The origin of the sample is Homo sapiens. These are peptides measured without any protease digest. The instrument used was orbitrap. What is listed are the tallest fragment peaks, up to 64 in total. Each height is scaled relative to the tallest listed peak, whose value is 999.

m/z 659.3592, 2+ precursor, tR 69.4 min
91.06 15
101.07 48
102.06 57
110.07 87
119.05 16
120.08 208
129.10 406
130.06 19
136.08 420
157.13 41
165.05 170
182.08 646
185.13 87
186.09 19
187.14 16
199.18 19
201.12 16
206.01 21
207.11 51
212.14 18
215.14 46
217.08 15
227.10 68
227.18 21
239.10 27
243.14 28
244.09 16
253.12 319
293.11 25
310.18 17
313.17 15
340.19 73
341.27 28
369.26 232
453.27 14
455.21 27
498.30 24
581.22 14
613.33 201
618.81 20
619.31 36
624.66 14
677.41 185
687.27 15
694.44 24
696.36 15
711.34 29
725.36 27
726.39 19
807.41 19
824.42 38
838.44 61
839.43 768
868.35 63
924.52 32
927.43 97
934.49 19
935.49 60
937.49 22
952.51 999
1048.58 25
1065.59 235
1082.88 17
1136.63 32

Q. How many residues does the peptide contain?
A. Peptide length = 11 residues.

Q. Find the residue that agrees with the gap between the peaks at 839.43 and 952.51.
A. Measured gap 113.08 versus residue mass 113.08: a match to leucine or isoleucine (L/I).

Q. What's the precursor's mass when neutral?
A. Multiplying (m/z − 1.00728) by 2 gives a neutral mass of 1316.704 Da.

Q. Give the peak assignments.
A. 101.07 = immonium Q, 102.06 = immonium E, 136.08 = immonium Y, 157.13 = internal LA-CO, 182.08 = y1, 185.13 = internal LA, 199.18 = internal LL-CO, 215.14 = internal EL-CO, 227.10 = internal PE, 227.18 = internal LL, 243.14 = internal EL, 244.09 = internal QD, 253.12 = y2, 340.19 = internal PEL, 453.27 = internal PELL, 455.21 = internal DPEL, 498.30 = b4, 613.33 = b5, 839.43 = b7, 924.52 = a8, 934.49 = b8-H2O, 935.49 = b8-NH3, 952.51 = b8, 1048.58 = b9-NH3, 1065.59 = b9, 1136.63 = b10

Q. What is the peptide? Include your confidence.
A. KIQQDPELLAY, 99%

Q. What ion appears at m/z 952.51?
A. Ion: b8. m/z: 952.51. Corresponds to the first 8 residues (KIQQDPEL), charge 1+.

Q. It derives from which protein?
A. FHF complex subunit HOOK-interacting protein 2B (FHIP2B, Q86V87), residues 162 to 172.

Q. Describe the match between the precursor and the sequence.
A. Error in ppm: +4.7 (calculated m/z 659.3561).